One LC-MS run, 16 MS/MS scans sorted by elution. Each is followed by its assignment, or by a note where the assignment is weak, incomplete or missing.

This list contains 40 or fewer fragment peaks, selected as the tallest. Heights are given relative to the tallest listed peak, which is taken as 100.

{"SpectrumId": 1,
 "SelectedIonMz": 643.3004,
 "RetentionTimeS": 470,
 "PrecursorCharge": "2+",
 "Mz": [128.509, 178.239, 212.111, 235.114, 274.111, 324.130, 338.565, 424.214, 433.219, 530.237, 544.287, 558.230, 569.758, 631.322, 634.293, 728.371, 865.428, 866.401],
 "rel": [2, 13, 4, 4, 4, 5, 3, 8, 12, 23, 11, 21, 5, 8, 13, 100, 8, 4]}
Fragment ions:
internal-GEH: 324.13
y9-H2O++: 424.21
y9++: 433.22
a5: 530.24
y6: 544.29
b5: 558.23
y12++: 569.76
y7: 631.32
precursor-H2O++: 634.29
y8: 728.37
y9: 865.43
Potential peptides:
- FSGEHPSPGGSAR, probability 90%

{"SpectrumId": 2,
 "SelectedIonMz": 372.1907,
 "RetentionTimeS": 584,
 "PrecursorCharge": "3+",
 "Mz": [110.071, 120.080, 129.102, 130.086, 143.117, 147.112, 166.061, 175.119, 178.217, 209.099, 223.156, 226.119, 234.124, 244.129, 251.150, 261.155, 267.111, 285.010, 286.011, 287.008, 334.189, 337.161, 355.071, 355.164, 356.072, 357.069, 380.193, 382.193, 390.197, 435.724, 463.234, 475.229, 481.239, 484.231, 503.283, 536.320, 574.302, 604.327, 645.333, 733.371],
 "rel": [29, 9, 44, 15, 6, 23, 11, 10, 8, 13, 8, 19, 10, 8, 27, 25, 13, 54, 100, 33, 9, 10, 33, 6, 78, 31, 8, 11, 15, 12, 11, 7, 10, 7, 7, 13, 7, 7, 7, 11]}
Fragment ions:
Imm-H: 110.07
y1-H2O: 129.10
y1-NH3: 130.09
y1: 147.11
y2-NH3: 244.13
y2: 261.16
internal-LHE: 380.19
b3: 382.19
y3: 390.20
y7++: 435.72
internal-LHET: 481.24
y4: 503.28
y5: 604.33
y6: 733.37
Potential peptides:
- MLHETIENK, probability 99%

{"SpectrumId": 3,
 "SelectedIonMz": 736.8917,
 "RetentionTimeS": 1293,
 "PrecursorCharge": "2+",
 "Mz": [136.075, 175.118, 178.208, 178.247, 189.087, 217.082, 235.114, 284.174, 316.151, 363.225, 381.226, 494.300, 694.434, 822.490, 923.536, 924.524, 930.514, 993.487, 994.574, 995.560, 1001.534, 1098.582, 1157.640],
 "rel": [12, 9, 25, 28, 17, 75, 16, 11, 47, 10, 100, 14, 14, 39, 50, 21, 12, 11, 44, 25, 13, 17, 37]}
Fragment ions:
Imm-Y: 136.08
a2: 189.09
b2: 217.08
y2: 284.17
b3: 316.15
y3: 381.23
y6: 694.43
y8: 822.49
y9: 923.54
y10: 994.57
y11: 1157.64
Potential peptides:
- SEVYATGATVLPHK, probability 99%

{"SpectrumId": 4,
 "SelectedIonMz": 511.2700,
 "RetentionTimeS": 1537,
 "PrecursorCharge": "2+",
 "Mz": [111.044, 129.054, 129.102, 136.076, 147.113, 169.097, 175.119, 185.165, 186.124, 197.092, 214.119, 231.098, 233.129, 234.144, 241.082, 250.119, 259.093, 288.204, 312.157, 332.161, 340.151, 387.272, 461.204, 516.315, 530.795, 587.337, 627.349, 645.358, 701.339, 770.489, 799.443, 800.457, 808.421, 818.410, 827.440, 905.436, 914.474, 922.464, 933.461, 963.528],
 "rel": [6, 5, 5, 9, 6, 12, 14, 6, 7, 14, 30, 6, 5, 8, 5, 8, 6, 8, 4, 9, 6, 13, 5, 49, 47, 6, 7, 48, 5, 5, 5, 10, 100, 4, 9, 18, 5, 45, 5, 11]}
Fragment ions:
Imm-Y: 136.08
y1: 175.12
a2: 186.12
b2-NH3: 197.09
b2: 214.12
internal-EE-CO: 231.10
internal-EE-H2O: 241.08
internal-EE: 259.09
y2: 288.20
y3: 387.27
y4: 516.32
y5-H2O: 627.35
y5: 645.36
y6: 808.42
y7-NH3: 905.44
y7: 922.46
Potential peptides:
- VNYEEVIR, probability 99%

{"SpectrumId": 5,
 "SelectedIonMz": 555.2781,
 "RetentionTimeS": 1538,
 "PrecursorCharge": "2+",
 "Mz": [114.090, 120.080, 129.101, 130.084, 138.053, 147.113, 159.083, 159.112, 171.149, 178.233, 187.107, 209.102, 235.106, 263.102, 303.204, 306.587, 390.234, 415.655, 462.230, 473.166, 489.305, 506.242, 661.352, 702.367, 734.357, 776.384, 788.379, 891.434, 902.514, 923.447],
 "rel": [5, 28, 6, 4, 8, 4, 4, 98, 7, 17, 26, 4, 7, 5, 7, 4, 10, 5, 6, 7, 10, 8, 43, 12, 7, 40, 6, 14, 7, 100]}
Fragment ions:
Imm-F: 120.08
y1-H2O: 129.10
y1-NH3: 130.08
y1: 147.11
a2: 159.11
b2: 187.11
internal-FD-CO: 235.11
internal-FD: 263.10
y3: 303.20
y4: 390.23
y9++: 462.23
y5: 489.31
y7: 661.35
y8: 776.38
y9: 923.45
Potential peptides:
- SVFDGDVSGVK, probability 99%

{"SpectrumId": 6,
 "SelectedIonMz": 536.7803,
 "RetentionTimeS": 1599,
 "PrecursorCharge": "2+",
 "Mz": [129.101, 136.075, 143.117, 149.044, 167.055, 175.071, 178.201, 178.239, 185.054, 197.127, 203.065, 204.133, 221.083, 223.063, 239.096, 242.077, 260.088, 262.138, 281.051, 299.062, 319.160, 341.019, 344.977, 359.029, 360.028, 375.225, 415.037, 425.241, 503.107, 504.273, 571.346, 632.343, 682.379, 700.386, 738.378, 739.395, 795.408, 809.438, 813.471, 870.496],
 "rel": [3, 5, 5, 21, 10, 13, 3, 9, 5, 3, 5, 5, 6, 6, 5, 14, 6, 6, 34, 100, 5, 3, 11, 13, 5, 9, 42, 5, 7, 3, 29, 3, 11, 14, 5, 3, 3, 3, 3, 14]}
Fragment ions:
y1-H2O: 129.10
a2: 175.07
b2-H2O: 185.05
b2: 203.07
b3-H2O: 242.08
b3: 260.09
y2: 262.14
y3: 375.23
internal-PVLD: 425.24
y5: 571.35
y6-H2O: 682.38
y6: 700.39
y7: 813.47
y8: 870.50
Potential peptides:
- DSGLEPVLDK, probability 99%

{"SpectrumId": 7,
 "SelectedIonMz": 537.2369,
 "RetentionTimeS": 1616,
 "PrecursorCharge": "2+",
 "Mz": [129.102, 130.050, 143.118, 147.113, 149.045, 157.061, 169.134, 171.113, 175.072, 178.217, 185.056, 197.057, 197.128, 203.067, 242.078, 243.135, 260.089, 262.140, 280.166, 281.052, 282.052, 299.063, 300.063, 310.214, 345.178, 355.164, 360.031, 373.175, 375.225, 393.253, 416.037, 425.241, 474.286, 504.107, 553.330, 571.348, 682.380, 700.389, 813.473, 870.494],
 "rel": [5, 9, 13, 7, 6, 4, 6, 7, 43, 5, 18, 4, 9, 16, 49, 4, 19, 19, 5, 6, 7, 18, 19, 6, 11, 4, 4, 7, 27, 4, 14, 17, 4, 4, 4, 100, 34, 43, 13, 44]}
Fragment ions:
y1-H2O: 129.10
y1: 147.11
y6-NH3++: 355.16
Potential peptides:
- MDTDIM(+15.99)FGK, probability 50%
- M(+15.99)DTDIMFGK, probability 10%
The doubt is over which residue is modified.
Probably mixed in: DSGLEPVLDK, 2+, precursor 536.78. Ions: b2 203.07, b3 260.09, y2 262.14, y3 375.23, y5 571.35, y6 700.39, y7 813.47, y8 870.49

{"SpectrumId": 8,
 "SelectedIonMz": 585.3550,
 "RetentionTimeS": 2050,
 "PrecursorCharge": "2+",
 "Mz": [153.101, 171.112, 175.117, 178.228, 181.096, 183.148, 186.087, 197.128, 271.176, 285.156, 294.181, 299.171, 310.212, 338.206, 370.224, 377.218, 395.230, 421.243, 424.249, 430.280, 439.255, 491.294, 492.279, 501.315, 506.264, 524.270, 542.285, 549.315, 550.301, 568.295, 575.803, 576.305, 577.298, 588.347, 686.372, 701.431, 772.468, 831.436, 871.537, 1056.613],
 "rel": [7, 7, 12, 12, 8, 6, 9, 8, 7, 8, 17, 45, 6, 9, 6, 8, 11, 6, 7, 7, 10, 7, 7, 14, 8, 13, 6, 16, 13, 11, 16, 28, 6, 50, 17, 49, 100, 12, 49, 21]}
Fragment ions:
b2-H2O: 153.10
b2: 171.11
y1: 175.12
internal-GQ: 186.09
a3: 271.18
internal-GQV: 285.16
b3: 299.17
y4: 430.28
y10-H2O++: 491.29
y5: 501.32
y6: 588.35
y7: 701.43
y8: 772.47
y9: 871.54
y11: 1056.61
Potential peptides:
- IGQVALSAAALR, probability 99%

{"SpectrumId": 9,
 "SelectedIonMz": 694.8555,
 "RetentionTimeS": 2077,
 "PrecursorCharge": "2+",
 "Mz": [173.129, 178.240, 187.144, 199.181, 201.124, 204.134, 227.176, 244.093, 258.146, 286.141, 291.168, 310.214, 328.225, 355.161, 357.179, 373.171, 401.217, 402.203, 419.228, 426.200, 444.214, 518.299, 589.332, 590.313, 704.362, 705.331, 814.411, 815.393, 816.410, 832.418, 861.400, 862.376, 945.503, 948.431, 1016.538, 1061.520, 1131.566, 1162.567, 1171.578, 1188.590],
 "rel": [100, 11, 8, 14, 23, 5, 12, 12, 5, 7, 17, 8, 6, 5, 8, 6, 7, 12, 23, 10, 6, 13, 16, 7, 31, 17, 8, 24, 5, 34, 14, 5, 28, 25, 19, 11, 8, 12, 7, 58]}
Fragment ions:
a2: 173.13
b2: 201.12
y2: 204.13
internal-QD: 244.09
b3: 258.15
internal-IGD: 286.14
y3: 291.17
b4-H2O: 355.16
internal-LQD: 357.18
b4: 373.17
y4-H2O: 401.22
y4-NH3: 402.20
y4: 419.23
b5-H2O: 426.20
b5: 444.21
y5: 518.30
y6: 589.33
y7: 704.36
y8-H2O: 814.41
y8-NH3: 815.39
y8: 832.42
y9: 945.50
y10: 1016.54
y11: 1131.57
y12: 1188.59
Potential peptides:
- SIGDALQDAVQSGK, probability 99%

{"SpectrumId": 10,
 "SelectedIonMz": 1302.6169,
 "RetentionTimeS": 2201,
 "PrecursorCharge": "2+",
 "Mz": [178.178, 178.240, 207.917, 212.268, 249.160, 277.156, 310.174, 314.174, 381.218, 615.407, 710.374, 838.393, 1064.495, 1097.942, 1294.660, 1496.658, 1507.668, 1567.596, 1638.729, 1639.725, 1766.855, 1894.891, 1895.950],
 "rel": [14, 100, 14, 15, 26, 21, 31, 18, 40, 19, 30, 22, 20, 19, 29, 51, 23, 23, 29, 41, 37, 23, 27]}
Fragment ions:
a2: 249.16
b2: 277.16
y2: 310.17
y3: 381.22
y6: 710.37
y15-H2O++: 838.39
y19++: 1064.50
b13: 1496.66
b15: 1638.73
b15 isotope: 1639.73
b17: 1894.89
Potential peptides:
- YLAEFSAEADRQDAAQQSLEAYK, probability 90%

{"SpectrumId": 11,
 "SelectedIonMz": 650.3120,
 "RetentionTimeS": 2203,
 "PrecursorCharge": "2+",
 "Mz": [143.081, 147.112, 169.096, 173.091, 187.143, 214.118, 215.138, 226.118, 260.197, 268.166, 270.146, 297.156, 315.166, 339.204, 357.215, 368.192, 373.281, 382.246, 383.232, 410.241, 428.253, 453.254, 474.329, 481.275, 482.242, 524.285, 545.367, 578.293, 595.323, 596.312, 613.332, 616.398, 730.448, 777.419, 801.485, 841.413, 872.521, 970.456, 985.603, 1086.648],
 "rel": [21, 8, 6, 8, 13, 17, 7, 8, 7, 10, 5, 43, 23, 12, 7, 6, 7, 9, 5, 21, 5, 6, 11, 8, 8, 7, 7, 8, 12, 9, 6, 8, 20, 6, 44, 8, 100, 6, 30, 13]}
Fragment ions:
y1: 147.11
y7-CH4SO: 777.42
y7: 841.41
y8: 970.46
Potential peptides:
- DTIEGLVDYM(+15.99)K, probability 90%
Probably mixed in: AAATIAANAATIIK, 2+, precursor 650.39. Ions: b2 143.08, b3 214.12, y2 260.20, b4 315.17, y3 373.28, b5 428.25, y4 474.33, y5 545.37, y7 730.45, y8 801.49, y9 872.52, y10 985.60, y11 1086.65

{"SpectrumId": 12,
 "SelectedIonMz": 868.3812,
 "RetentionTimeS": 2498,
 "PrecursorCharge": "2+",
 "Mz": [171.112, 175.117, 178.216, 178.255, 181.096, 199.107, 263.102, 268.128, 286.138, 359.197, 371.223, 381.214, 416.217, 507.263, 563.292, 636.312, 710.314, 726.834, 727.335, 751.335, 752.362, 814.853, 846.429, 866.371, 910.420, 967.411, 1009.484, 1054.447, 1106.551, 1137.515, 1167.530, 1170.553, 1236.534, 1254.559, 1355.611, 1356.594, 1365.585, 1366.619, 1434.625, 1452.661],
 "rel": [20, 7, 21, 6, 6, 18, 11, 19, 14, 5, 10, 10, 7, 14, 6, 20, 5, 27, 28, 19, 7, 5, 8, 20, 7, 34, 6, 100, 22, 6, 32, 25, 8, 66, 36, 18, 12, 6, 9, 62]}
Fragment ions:
b2: 263.10
y3: 359.20
y4: 416.22
y5: 563.29
y11++: 636.31
y6: 710.31
y8: 910.42
y10-CH4SO: 1106.55
y10: 1170.55
y11-NH3: 1254.56
Potential peptides:
- FDSDTPYSIM(+15.99)FGPDK, probability 99%

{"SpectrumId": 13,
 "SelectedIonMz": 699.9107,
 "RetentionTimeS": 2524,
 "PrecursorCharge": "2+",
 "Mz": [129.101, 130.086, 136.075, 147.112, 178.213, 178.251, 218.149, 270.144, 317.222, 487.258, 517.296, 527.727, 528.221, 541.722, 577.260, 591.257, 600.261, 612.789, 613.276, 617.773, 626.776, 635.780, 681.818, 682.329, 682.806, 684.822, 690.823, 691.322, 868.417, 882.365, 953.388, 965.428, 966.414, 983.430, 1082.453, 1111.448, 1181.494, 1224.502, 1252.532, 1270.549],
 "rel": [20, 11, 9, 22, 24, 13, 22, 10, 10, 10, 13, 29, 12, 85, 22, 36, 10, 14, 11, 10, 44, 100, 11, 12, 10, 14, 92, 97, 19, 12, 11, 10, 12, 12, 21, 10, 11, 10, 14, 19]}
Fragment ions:
y4: 487.26
Potential peptides:
- LAAVVVM(+15.99)VLPNTR, probability 60%

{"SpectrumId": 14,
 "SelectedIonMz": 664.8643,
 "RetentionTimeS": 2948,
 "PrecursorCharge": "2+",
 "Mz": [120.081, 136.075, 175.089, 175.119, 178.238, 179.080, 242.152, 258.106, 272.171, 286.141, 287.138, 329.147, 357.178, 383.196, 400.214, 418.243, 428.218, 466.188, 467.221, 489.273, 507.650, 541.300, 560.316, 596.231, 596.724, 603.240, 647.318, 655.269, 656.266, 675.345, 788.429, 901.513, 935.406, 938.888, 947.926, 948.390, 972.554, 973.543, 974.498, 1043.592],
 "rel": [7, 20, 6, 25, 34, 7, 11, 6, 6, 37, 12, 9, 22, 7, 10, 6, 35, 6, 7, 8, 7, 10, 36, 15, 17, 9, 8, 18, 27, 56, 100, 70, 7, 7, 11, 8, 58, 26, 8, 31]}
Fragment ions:
y1: 175.12
internal-VAA: 242.15
b3: 286.14
internal-DAAA: 329.15
b4: 357.18
y4: 418.24
b5: 428.22
y5: 489.27
b6: 541.30
y6: 560.32
y7: 675.35
y8: 788.43
y9: 901.51
y10: 972.55
y11: 1043.59
Potential peptides:
- ADVAAIIDAAATAR, probability 99%

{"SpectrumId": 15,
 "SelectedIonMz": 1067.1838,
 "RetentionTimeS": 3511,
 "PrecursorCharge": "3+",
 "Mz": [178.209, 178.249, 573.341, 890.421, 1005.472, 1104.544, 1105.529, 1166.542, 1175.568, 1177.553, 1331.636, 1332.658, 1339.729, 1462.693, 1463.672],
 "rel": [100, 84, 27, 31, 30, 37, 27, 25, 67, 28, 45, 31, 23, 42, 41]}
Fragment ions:
y4: 573.34
y7: 890.42
y8: 1005.47
y9: 1104.54
y10: 1175.57
y12: 1331.64
y13: 1462.69
b30++: 1463.67
Potential peptides:
- SSAAAALGHLADTDSAGQLMGVAVDDSDWLVR, probability 90%

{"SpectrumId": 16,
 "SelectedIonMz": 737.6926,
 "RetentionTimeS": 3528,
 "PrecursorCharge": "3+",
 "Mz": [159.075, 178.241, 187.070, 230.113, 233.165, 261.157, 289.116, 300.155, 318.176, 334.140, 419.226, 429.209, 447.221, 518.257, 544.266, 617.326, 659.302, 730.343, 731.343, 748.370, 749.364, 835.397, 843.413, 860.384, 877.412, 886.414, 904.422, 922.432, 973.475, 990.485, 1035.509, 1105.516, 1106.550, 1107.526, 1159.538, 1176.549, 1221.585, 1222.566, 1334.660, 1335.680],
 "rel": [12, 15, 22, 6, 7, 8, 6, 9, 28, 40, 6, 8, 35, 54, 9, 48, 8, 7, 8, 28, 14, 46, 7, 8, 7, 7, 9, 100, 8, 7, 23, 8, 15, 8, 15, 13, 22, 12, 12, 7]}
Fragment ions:
a2: 159.08
b2: 187.07
internal-TQ: 230.11
y2: 261.16
internal-LDA: 300.16
y3: 318.18
b3: 334.14
a4: 419.23
b4-H2O: 429.21
b4: 447.22
y5: 518.26
y6: 617.33
y7-H2O: 730.34
b7-H2O: 731.34
y7: 748.37
y8: 835.40
b8-NH3: 860.38
b8: 877.41
y9-H2O: 904.42
y9: 922.43
b9-NH3: 973.48
b9: 990.49
y10: 1035.51
b10: 1105.52
y11: 1106.55
b11-NH3: 1159.54
b11: 1176.55
y12: 1221.59
y13: 1334.66
Potential peptides:
- GEFLSNTQLDALSSMVAEGNK, probability 99%

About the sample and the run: The sample was prepared from Pyropia haitanensis. The sample: material: thalli; treatment: desiccation to 5% relative water content. The digest was prepared with trypsin. Spectra were recorded on Orbitrap Fusion Lumos using HCD fragmentation.